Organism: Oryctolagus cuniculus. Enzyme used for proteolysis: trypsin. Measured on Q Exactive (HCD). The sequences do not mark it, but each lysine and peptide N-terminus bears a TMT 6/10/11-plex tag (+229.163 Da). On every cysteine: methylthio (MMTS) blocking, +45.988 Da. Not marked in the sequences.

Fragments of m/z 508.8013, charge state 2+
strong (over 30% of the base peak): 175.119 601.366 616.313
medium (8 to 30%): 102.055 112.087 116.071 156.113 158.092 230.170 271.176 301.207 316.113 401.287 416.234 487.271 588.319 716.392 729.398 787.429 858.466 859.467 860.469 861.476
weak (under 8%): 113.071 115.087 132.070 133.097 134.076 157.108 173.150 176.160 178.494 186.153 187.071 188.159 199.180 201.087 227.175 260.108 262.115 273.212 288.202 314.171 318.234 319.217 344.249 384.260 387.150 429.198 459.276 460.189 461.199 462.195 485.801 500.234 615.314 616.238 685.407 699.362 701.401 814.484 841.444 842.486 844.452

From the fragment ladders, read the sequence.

The precursor is at m/z 508.8013, its charge is 2+, and its neutral mass is 1015.588 Da.

The y ladder begins at 19.018 (water plus a proton) and is read from the C-terminus:
y1 175.119: +156.101 = R
y2 288.202: +113.083 = L/I
y3 401.287: +113.085 = L/I
y5 601.366: +200.079 = tentatively A + E, order unknown
y6 716.392: +115.026 = D
Last y -> MH+ (whole peptide): 300.20 = A with the terminal +229.16

The b ladder begins at 1.007 (a proton) and is read from the N-terminus:
b1 301.207: +300.200 = A with the terminal +229.16
b2 416.234: +115.027 = D
b3 487.271: +71.037 = A
b4 616.313: +129.042 = E
b5 729.398: +113.085 = L/I
b6 842.486: +113.088 = L/I
What is left from the last b ion to MH+ less water: 156.10 = R

matched_peptide = ADAEILR; calculated_mass = 1015.586 Da. Note that the steps do not separate L from I.

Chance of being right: 98%
Peak assignments:
m/z 175.119: y_1
m/z 288.202: y_2
m/z 401.287: y_3
m/z 601.366: y_5
m/z 716.392: y_6
m/z 301.207: b_1
m/z 416.234: b_2
m/z 487.271: b_3
m/z 616.313: b_4
m/z 729.398: b_5
m/z 842.486: b_6
m/z 157.108: y_1-H2O
m/z 158.092: y_1-NH3
m/z 271.176: y_2-NH3
m/z 384.260: y_3-NH3
m/z 699.362: y_6-NH3
m/z 273.212: a_1
m/z 459.276: a_3
m/z 588.319: a_4
m/z 701.401: a_5
m/z 814.484: a_6
m/z 187.071: internal DA
m/z 199.180: internal IL-CO
m/z 201.087: internal AE
m/z 227.175: internal IL
m/z 314.171: internal AEI
m/z 316.113: internal DAE
m/z 429.198: internal DAEI
m/z 102.055: imm. E
m/z 112.087: imm. R-NH3
m/z 230.170: cleaved tag